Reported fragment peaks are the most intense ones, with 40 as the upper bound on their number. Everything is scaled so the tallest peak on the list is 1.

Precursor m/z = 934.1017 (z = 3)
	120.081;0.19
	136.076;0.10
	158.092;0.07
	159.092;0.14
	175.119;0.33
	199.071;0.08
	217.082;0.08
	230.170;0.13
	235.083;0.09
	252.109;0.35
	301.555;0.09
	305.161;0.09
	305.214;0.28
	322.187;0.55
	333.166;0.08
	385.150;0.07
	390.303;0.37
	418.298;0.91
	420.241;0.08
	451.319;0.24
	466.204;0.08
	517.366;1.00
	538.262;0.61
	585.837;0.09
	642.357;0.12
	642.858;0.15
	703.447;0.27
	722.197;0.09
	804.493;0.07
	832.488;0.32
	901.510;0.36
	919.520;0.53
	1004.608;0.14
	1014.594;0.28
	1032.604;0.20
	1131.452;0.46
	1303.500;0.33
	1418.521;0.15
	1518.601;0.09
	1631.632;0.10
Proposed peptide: [TMTpro]-IVWESLHNVDGDGNFC[Carbamidomethyl]DSEFR
Confidence in the match: confident
Competing matches: none close
PTMs: a TMTpro tag on the N-terminus and carbamidomethylation on C16
Elemental formula: C116[13C]7H179N31[15N]2O40S
Matched intensity: 88%
Bonds covered: 14 of 20
Peak annotations:
	120.081;0.19 Imm-F
	136.076;0.10 none
	158.092;0.07 y1-NH3
	159.092;0.14 Imm-W
	175.119;0.33 y1
	199.071;0.08 int ES-H2O
	217.082;0.08 int ES
	230.170;0.13 none
	235.083;0.09 none
	252.109;0.35 int HN
	301.555;0.09 none
	305.161;0.09 y2-NH3
	305.214;0.28 cleaved tag
	322.187;0.55 y2
	333.166;0.08 none
	385.150;0.07 none
	390.303;0.37 a1
	418.298;0.91 b1
	420.241;0.08 none
	451.319;0.24 none
	466.204;0.08 int HNVD
	517.366;1.00 b2
	538.262;0.61 y4
	585.837;0.09 none
	642.357;0.12 b8++
	642.858;0.15 b8++ 13C
	703.447;0.27 b3
	722.197;0.09 none
	804.493;0.07 a4
	832.488;0.32 b4
	901.510;0.36 b5-H2O
	919.520;0.53 b5
	1004.608;0.14 a6
	1014.594;0.28 b6-H2O
	1032.604;0.20 b6
	1131.452;0.46 y9
	1303.500;0.33 y11
	1418.521;0.15 y12
	1518.601;0.09 none
	1631.632;0.10 y14

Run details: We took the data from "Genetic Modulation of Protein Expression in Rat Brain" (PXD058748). This sample is of Rattus norvegicus origin. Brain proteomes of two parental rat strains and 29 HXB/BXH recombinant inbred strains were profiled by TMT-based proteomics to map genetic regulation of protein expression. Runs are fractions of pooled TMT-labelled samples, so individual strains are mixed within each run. Recorded for this sample: material: whole brain. Enzyme: trypsin. Peptides were fragmented with HCD and the spectra were recorded on Orbitrap Fusion.